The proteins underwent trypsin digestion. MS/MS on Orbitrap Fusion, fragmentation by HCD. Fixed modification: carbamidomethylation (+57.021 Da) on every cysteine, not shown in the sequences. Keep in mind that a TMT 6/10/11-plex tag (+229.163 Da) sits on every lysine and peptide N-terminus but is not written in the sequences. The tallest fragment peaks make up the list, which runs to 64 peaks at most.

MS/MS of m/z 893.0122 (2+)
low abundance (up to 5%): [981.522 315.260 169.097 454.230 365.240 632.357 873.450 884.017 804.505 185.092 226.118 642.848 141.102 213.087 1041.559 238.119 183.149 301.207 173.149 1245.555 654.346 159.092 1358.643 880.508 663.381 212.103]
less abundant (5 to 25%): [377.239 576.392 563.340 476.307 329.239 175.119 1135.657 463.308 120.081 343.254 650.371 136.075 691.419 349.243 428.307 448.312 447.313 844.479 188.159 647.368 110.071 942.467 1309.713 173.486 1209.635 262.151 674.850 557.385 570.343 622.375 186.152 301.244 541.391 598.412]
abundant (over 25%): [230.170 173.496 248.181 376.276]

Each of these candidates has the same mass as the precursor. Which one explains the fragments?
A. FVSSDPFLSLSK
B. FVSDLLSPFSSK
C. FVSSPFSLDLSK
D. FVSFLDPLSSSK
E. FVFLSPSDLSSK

C, which is FVSSPFSLDLSK. Matched b and y ion counts: 10 for A, 6 for B, 13 for C, 6 for D and 5 for E.

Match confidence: near certain
Marked peaks:
y_1: 376.276
y_2: 463.308
y_3: 576.392
y_4: 691.419
y_5: 804.505
y_8: 1135.657
y_10: 1309.713
b_1: 377.239
b_2: 476.307
b_3: 563.340
b_4: 650.371
b_7: 981.522
b_9: 1209.635
b_4-H2O: 632.357
a_1: 349.243
a_2: 448.312
a_4: 622.375
p-H2O²⁺: 884.017
imm(F): 120.081
tag ion: 230.170